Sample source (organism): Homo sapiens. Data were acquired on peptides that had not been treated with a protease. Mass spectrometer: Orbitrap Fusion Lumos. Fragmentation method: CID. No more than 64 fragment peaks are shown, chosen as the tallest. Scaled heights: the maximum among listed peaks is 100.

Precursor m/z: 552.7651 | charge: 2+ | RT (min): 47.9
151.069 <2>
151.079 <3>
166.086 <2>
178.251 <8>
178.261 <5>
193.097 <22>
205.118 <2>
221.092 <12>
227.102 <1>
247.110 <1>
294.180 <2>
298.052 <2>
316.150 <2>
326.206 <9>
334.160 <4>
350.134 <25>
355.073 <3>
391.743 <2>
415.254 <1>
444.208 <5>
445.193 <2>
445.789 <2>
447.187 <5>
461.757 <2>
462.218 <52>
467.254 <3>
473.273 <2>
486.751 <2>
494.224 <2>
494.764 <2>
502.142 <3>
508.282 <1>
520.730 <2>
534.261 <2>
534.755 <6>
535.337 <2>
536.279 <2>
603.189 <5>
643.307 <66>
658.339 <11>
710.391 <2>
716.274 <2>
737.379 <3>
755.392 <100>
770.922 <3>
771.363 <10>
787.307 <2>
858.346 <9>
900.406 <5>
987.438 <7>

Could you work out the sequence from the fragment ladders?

The uncharged mass of the precursor at m/z 552.7651 (2+) is 1103.516 Da.

The y ladder begins at 19.018 (water plus a proton) and is read from the C-terminus:
y2 205.118: +186.100 = a mass that would fit S + V
y3 334.160: +129.042 = E
y4 462.218: +128.058 = Q
y6 658.339: +196.121 = a mass that would fit P + V
y7 755.392: +97.053 = P
What is left from the last y ion to MH+: 349.13 = a mass that would fit W + Y

b series, reading in from the N-terminus, initial value a proton (1.007):
b2 221.092: +220.085 = a mass that would fit G + Y
b3 350.134: +129.042 = E
b4 447.187: +97.053 = P
b6 643.307: +196.120 = a mass that would fit P + V
b7 771.363: +128.056 = Q
b8 900.406: +129.043 = E
b9 987.438: +87.032 = S
From the end of the b ladder to the whole peptide (MH+, less water): 99.07 = V

These steps get as far as {220.085}EP{196.120}QESV, leaving the gaps open.

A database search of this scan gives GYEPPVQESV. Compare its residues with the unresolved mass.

- GY: calculated 220.085, observed 220.085
- PV: calculated 196.121, observed 196.120
The whole peptide comes to 1103.514 Da, against 1103.516 measured.

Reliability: 0.99
Ion assignments: 193.097 [a2] | 205.118 [y2] | 221.092 [b2] | 227.102 [int EP] | 294.180 [int PPV] | 316.150 [y3-H2O] | 334.160 [y3] | 350.134 [b3] | 444.208 [y4-H2O] | 445.193 [y4-NH3] | 447.187 [b4] | 462.218 [y4] | 643.307 [b6] | 658.339 [y6] | 737.379 [y7-H2O] | 755.392 [y7] | 771.363 [b7] | 900.406 [b8] | 987.438 [b9]